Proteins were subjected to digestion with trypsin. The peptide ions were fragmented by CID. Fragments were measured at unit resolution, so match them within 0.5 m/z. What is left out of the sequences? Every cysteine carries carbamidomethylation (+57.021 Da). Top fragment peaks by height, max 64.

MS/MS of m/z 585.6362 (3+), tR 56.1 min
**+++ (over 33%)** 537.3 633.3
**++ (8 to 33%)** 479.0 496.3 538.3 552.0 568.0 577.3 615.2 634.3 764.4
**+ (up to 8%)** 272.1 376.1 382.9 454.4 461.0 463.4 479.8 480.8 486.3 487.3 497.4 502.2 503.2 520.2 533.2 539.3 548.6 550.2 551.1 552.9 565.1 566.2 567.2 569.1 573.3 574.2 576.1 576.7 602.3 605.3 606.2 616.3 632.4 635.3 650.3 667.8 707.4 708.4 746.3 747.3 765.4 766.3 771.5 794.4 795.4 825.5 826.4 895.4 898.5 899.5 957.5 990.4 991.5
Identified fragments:
602.3 → y6
991.5 → y9 +PEY
764.4 → b7
990.4 → b9 +PE
577.3 → b10++ +Y
520.2 → b5-H2O
633.3 → b6-H2O
Likeliest peptide: EGDHVLLPEYGGLEVK (strong)
Elemental formula: C79H123N19O26
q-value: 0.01
Observed mass: 1753.887 Da
Order not fixed by the main ion series: E1-L7, P8-E9, G11-K16